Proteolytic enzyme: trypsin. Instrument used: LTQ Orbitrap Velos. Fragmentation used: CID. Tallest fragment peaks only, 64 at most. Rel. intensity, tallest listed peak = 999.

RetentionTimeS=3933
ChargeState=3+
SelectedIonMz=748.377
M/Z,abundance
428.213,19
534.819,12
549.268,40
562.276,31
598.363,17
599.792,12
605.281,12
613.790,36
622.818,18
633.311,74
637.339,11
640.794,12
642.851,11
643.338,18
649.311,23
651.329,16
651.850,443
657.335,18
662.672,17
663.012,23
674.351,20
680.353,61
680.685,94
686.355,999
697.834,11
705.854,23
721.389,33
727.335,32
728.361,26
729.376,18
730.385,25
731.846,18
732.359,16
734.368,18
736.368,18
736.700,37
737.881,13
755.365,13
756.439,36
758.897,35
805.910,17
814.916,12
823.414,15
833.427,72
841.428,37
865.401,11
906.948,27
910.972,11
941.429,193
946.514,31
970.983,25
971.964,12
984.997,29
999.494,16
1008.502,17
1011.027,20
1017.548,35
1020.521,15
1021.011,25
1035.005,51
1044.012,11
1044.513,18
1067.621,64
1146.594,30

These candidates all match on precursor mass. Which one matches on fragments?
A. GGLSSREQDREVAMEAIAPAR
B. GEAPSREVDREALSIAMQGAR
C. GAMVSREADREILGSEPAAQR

Option: B; peptide: GEAPSREVDREALSIAMQGAR. For the b and y ions, the match counts are 4 for A, 21 for B and 2 for C.

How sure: 99%
Annotation: 562.276 -> y5, 633.311 -> y6 +A, 833.427 -> y8 +SI, 946.514 -> y9 +L, 1017.548 -> y10 +A, 1146.594 -> y11 +E, 651.850 -> y12++ +R, 758.897 -> y14++ +VD, 823.414 -> y15++ +E, 662.672 -> y18+++ +PSR, 686.355 -> y19+++ +A, 727.335 -> b7, 941.429 -> b9 +VD, 549.268 -> b10++ +R, 613.790 -> b11++ +E, 649.311 -> b12++ +A, 705.854 -> b13++ +L, 805.910 -> b15++ +SI, 841.428 -> b16++ +A, 906.948 -> b17++ +M, 970.983 -> b18++ +Q, 999.494 -> b19++ +G, 1035.005 -> b20++ +A, 729.376 -> y7-NH3, 642.851 -> y12-H2O++, 643.338 -> y12-NH3++, 984.997 -> y18-NH3++, 1020.521 -> y19-NH3++, 605.281 -> b11-NH3++, 640.794 -> b12-NH3++, 663.012 -> y18+++ iso1